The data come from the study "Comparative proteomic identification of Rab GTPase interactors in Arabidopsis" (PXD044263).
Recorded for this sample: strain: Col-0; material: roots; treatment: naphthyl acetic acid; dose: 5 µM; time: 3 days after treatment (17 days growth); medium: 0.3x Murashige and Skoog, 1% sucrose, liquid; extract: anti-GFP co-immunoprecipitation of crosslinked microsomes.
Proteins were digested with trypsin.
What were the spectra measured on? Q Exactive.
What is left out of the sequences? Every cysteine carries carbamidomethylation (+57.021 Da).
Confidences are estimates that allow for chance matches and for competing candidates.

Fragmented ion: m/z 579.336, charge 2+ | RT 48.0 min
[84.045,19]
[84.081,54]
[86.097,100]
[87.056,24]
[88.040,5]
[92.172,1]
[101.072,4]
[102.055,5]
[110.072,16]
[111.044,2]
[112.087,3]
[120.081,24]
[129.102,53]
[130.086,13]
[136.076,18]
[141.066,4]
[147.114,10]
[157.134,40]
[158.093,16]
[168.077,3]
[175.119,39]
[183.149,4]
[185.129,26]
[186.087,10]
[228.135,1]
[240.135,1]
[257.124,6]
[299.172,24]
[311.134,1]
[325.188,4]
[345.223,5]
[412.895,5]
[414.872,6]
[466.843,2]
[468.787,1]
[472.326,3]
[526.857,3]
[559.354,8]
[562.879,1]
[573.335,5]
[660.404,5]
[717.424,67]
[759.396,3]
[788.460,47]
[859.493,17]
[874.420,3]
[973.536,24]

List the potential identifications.
1. ALNAAGTSAILR (prob. 99%)

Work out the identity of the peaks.
175.119 y1, 472.326 y4, 559.354 y5, 660.404 y6, 717.424 y7, 788.460 y8, 859.493 y9, 973.536 y10, 185.129 b2, 299.172 b3, 158.093 y1-NH3, 157.134 a2, 186.087 int. NA, 228.135 int. LN, 257.124 int. NAA, 86.097 imm L/I, 87.056 imm N, 112.087 imm R-NH3

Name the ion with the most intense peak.
m/z 86.097 is imm L/I: the immonium ion of leucine or isoleucine.

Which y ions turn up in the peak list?
y1, y4, y5, y6, y7, y8, y9 and y10.

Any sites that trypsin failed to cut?
No missed cleavages.

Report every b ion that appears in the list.
b2 and b3.